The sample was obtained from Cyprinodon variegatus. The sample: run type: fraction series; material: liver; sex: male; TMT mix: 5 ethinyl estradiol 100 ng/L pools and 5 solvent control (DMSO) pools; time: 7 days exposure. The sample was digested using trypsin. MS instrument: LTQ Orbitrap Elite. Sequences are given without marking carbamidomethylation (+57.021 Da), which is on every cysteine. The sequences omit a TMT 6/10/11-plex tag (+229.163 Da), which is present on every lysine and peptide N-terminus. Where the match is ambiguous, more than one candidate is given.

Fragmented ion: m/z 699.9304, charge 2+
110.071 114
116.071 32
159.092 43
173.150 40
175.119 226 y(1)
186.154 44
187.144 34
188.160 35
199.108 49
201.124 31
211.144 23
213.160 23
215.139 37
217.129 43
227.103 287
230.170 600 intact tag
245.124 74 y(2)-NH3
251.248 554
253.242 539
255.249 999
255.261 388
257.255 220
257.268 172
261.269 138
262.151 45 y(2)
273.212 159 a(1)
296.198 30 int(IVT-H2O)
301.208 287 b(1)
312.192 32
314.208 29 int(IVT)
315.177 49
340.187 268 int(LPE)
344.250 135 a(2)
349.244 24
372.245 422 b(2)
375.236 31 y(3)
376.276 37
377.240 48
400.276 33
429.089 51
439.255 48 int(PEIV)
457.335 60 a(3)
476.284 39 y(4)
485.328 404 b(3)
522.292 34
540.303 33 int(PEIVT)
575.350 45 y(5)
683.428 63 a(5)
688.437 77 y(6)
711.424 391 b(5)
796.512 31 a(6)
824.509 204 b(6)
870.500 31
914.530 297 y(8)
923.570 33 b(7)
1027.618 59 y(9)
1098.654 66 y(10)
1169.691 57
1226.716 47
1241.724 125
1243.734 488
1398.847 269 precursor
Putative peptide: AALPEIVTLSR
Confidence in the match: very high
Mods: only the fixed ones; Precursor error: +1.2 ppm; Backbone bonds with an ion: 9 of 10; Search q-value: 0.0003; From protein: Apolipoprotein Bb, tandem duplicate 2 (A0A3Q2C8H7); Protein positions: 342-352; Taxon: Cyprinodon variegatus; Neutral mass: 1397.846 Da